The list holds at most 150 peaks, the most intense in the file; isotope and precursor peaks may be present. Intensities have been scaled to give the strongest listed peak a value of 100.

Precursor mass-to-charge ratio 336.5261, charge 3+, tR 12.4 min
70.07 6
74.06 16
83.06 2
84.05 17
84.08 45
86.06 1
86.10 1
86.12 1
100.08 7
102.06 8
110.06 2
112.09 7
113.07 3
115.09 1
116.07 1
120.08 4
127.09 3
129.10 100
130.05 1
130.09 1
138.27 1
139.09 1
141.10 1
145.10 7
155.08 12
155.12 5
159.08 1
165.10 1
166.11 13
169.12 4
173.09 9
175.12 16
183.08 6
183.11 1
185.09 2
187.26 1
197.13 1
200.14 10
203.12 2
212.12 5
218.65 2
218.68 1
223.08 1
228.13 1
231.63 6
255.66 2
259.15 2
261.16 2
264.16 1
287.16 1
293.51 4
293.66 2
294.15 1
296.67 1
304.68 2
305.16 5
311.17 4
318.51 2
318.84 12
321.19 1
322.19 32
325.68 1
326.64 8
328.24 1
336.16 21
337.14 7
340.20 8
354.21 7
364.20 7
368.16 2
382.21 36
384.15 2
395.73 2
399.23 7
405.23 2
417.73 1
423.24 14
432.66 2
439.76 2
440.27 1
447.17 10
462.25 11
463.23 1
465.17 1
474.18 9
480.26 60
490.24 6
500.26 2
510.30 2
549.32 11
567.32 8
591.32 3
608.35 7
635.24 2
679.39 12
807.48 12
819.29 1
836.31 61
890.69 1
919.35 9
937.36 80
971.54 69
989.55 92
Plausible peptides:
1. EAKAKGTFR 99%
Modified residues: none
Formula: C44H74N14O13
Calculated mass: 1006.5560 Da
Mass error: +0.5 ppm
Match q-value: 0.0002
Protein: Transcription elongation factor A protein-like 9 (TCEAL9, Q9UHQ7)
Observed mass: 1006.556 Da
Fragment assignments:
  480.26 y4+
  84.08 imm. K-NH3
  382.21 b4-H2O+
  322.19 y2+
  84.05 imm. E-H2O
  74.06 imm. T
  175.12 y1+
  423.24 y3+
  679.39 y6+
  807.48 y7+
  462.25 y4-H2O+
  173.09 a2+
  102.06 a1+
  340.20 y6++
  567.32 b6-H2O+
  608.35 y5+
  112.09 imm. R-NH3
  183.08 b2-H2O+
  231.63 y4-H2O++
  305.16 y2-NH3+
  212.12 y3++
  311.17 b3-H2O+
  120.08 imm. F
  293.51 y8+++
  591.32 y5-NH3+
  439.76 y8++
  304.68 y5++
  510.30 b5-H2O+
  203.12 y3-H2O++
  255.66 b5-H2O++
  405.23 y3-H2O+
  395.73 y7-NH3++
  328.24 KAK internal
  463.23 y4-NH3+

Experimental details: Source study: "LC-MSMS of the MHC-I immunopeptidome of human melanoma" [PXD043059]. Species: Homo sapiens. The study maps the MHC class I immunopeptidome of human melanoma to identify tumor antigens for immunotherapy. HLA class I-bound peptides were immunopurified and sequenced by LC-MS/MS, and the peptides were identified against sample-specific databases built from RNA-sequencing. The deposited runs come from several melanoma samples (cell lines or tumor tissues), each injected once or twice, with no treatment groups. Experimental condition: extract: MHC class I immunoprecipitated peptides. The peptides were not produced by a protease digestion step. The measurements were made on orbitrap.